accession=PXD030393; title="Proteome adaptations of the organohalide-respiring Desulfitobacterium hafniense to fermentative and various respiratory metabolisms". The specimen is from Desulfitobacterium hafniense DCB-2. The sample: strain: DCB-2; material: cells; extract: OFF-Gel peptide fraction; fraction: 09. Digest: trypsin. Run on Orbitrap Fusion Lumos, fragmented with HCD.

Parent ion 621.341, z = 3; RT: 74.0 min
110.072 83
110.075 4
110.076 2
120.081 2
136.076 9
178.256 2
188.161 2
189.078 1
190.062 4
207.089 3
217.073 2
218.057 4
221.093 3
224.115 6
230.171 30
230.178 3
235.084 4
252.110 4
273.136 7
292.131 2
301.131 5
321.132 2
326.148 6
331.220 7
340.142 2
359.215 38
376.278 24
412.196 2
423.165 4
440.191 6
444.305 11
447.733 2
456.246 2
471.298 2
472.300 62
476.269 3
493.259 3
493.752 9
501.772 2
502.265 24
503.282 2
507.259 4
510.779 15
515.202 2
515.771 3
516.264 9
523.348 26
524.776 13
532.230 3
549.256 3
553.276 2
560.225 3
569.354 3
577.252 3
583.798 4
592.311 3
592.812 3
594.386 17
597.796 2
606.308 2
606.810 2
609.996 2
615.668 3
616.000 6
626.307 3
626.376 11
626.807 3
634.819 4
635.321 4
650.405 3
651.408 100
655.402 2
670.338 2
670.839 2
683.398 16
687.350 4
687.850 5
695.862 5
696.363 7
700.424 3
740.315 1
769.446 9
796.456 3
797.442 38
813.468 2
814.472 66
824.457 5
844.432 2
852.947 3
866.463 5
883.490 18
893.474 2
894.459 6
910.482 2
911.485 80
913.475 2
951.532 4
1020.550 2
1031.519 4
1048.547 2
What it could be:
- [TMT6plex]-ELPGGNNHYGAFK[TMT6plex], 99%
PTMs: a TMT 6/10/11-plex tag on the N-terminus and a TMT 6/10/11-plex tag on K13
Formula: C79[13C]8H130N20[15N]2O23
Matched intensity: 83%
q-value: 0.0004
Taxon: Desulfitobacterium hafniense
Precursor neutral mass: 1861.001 Da
Annotated peaks:
mz,ion
376.278,y1 +K[TMT6plex]
523.348,y2 +F
594.386,y3 +A
651.408,y4 +G
814.472,y5 +Y
951.532,y6 +H
476.269,y6²⁺
695.862,y11²⁺
359.215,b1 +[TMT6plex]-E
472.300,b2 +L
569.354,b3 +P
626.376,b4 +G
683.398,b5 +G
797.442,b6 +N
911.485,b7 +N
1048.547,b8 +H
524.776,b8²⁺
606.308,b9²⁺ +Y
634.819,b10²⁺ +G
670.338,b11²⁺ +A
687.350,y11-NH3²⁺
893.474,b7-H2O
894.459,b7-NH3
1031.519,b8-NH3
515.771,b8-H2O²⁺
516.264,b8-NH3²⁺
597.796,b9-NH3²⁺
626.307,b10-NH3²⁺
331.220,a1
444.305,a2
655.402,a5
769.446,a6
883.490,a7
1020.550,a8
615.668,prec-NH3³⁺
221.093,int. YG
224.115,int. NH-CO
252.110,int. NH
273.136,int. HY-CO
292.131,int. YGA
301.131,int. HY
326.148,int. PGGN
440.191,int. PGGNN
577.252,int. PGGNNH
110.072,immonium H
120.081,immonium F
136.076,immonium Y
230.171,whole tag
606.810,b9²⁺+i
626.807,b10-NH3²⁺+i
635.321,b10²⁺+i
670.839,b11²⁺+i
687.850,y11-NH3²⁺+i
696.363,y11²⁺+i